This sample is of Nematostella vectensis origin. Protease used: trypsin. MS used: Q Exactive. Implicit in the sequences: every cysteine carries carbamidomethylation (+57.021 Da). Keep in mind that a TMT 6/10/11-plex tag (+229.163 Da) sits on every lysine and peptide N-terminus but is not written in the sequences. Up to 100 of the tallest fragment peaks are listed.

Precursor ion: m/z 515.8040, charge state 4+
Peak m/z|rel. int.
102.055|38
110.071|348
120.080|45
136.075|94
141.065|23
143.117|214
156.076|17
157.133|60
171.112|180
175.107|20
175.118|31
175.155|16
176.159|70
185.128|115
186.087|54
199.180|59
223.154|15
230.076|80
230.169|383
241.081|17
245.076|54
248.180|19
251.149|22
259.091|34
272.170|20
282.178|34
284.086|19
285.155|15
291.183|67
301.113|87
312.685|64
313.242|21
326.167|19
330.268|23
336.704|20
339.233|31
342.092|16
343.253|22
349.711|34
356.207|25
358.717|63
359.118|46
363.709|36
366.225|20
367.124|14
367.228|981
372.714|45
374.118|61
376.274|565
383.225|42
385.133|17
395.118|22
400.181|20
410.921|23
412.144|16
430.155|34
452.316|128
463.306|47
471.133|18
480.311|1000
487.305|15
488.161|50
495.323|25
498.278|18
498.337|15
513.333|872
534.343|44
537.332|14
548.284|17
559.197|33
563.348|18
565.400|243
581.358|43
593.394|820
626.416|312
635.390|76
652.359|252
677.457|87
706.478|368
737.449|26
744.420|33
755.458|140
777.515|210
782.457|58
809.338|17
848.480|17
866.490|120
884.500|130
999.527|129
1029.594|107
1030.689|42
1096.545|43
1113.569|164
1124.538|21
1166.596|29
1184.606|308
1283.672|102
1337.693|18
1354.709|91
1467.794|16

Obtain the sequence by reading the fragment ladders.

Taking the precursor at m/z 515.8040 with its charge of 4+, we get a neutral mass of 2059.187 Da.

y series (read from the C-terminus; start 19.018, water plus a proton):
y1 376.274: +357.256 = K(+229.16)
y2 513.333: +137.059 = H
y3 626.416: +113.083 = L/I
y4 755.458: +129.042 = E
y5 884.500: +129.042 = E
y6 999.527: +115.027 = D
y7 1113.569: +114.042 = N
y8 1184.606: +71.037 = A
y9 1283.672: +99.066 = V
y10 1354.709: +71.037 = A
y11 1467.794: +113.085 = L/I
Taking the last y ion from MH+ leaves 592.40 = an open gap

b ladder as read from the N-terminus, with a proton (1.007) as the base:
b1 367.228: +366.221 = H with the terminal +229.16
b2 480.311: +113.083 = L/I
b3 593.394: +113.083 = L/I
b4 706.478: +113.084 = L/I
b5 777.515: +71.037 = A

Match = HILLAVANDEELHK, mass (calc.) = 2059.183 Da. Telling L from I takes more than these masses.

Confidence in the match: firm
Peak annotations: 102.06 imm(E), 110.07 imm(H), 143.12 internal AV-CO, 157.13 internal LA-CO, 171.11 internal AV, 185.13 internal LA, 186.09 internal AN, 223.15 internal LH-CO, 230.08 internal ND, 230.17 whole tag, 241.08 internal EE-H2O, 245.08 internal DE, 251.15 internal LH, 259.09 internal EE, 285.16 internal VAN, 301.11 internal AND, 339.23 a1, 359.12 internal NDE, 367.23 b1, 374.12 internal DEE, 376.27 y1, 400.18 internal VAND, 430.16 internal ANDE, 452.32 a2, 480.31 b2, 488.16 internal NDEE, 495.32 y2-H2O, 513.33 y2, 548.28 y7-H2O^2, 565.40 a3, 593.39 b3, 626.42 y3, 706.48 b4, 737.45 y4-H2O, 755.46 y4, 777.52 b5, 866.49 y5-H2O, 884.50 y5, 999.53 y6, 1096.55 y7-NH3, 1113.57 y7, 1166.60 y8-H2O, 1184.61 y8, 1283.67 y9, 1337.69 y10-NH3, 1354.71 y10, 1467.79 y11